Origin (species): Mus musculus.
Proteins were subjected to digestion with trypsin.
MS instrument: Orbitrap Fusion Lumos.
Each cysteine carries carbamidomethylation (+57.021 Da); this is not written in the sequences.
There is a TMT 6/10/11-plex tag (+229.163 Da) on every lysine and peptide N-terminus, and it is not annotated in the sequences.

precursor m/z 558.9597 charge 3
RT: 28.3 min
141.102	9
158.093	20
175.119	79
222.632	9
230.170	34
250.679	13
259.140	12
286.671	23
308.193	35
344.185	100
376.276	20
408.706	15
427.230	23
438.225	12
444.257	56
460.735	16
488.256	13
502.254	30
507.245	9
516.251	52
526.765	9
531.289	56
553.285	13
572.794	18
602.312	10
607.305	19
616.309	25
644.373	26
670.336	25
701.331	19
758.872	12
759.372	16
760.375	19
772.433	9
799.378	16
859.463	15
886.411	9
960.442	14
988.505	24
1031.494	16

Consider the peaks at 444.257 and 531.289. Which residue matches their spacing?
Between the peaks lies a gap of 87.032, matching serine (S), for which the residue mass is 87.032.

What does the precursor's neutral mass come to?
Multiplying (m/z − 1.00728) by 3 gives a neutral mass of 1673.857 Da.

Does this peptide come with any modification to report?
Yes, modified as follows: deamidation on N3.

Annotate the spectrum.
175.119  y1 +R
444.257  y4 +PAT
222.632  y4^2+
531.289  y5 +S
644.373  y6 +L
772.433  y7 +Q
859.463  y8 +S
988.505  y9 +E
286.671  b3^2+ +ARN[Deamidated]
344.185  b4^2+ +D
408.706  b5^2+ +E
1031.494  b7 +SQ
516.251  b7^2+
572.794  b8^2+ +L
616.309  b9^2+ +S
158.093  y1-NH3
259.140  y2-NH3
427.230  y4-NH3
670.336  b4-NH3
799.378  b5-NH3
886.411  b6-NH3
507.245  b7-H2O^2+
607.305  b9-H2O^2+
553.285  prec-NH3^3+
230.170  intact tag

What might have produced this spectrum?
{"ARN[Deamidated]DESQLSPATR": "strong, 95%"}

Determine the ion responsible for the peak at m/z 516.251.
The identity of the m/z 516.251 peak is b7^2+: the first 7 residues (ARNDESQ), charge 2+.

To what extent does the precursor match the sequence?
The calculated value is m/z 558.9585, and the resulting error is +2.2 ppm.

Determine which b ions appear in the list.
b3, b4, b5, b7, b8 and b9.